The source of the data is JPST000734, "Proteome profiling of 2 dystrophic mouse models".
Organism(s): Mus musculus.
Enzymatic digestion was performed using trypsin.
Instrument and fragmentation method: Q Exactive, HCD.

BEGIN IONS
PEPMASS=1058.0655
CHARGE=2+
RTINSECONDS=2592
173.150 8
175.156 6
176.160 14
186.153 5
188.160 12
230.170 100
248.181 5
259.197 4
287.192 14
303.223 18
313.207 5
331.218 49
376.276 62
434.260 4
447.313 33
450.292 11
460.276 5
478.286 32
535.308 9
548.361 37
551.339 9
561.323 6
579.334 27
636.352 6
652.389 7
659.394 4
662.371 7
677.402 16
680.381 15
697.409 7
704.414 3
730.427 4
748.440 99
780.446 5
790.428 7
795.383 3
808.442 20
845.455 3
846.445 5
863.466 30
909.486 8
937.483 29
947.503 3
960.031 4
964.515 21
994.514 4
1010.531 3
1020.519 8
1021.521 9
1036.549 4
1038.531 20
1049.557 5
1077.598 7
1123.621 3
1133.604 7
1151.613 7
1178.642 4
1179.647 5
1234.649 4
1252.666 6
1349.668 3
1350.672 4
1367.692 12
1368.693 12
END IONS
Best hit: [TMT6plex]-TFTTQETITN[Deamidated]AETAK[TMT6plex] [confident, 99%]
PTMs: a TMT 6/10/11-plex tag on the N-terminus, deamidation on N10 and a TMT 6/10/11-plex tag on K15 | Monoisotopic mass: 2114.1149 Da | Cleavages seen: 14 of 14 | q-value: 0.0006 | Observed mass: 2114.116 Da | Residues the ladder does not order: none
Ion assignments: 230.170 (cleaved tag), 303.223 (a_1), 331.218 (b_1), 376.276 (y_1), 447.313 (y_2), 450.292 (a_2), 460.276 (b_2-H2O), 478.286 (b_2), 548.361 (y_3), 551.339 (a_3), 561.323 (b_3-H2O), 579.334 (b_3), 652.389 (a_4), 659.394 (y_4-H2O), 662.371 (b_4-H2O), 677.402 (y_4), 680.381 (b_4), 730.427 (y_5-H2O), 748.440 (y_5), 780.446 (a_5), 790.428 (b_5-H2O), 808.442 (b_5), 845.455 (y_6-H2O), 846.445 (y_6-NH3), 863.466 (y_6), 909.486 (a_6), 937.483 (b_6), 964.515 (y_7), 1010.531 (a_7), 1020.519 (b_7-H2O), 1021.521 (b_7-H2O iso1), 1038.531 (b_7), 1049.557 (parent-NH3 2+), 1077.598 (y_8), 1123.621 (a_8), 1133.604 (b_8-H2O), 1151.613 (b_8), 1178.642 (y_9), 1179.647 (y_9 iso1), 1234.649 (b_9-H2O), 1252.666 (b_9), 1349.668 (b_10-H2O), 1350.672 (b_10-NH3), 1367.692 (b_10), 1368.693 (b_10 iso1)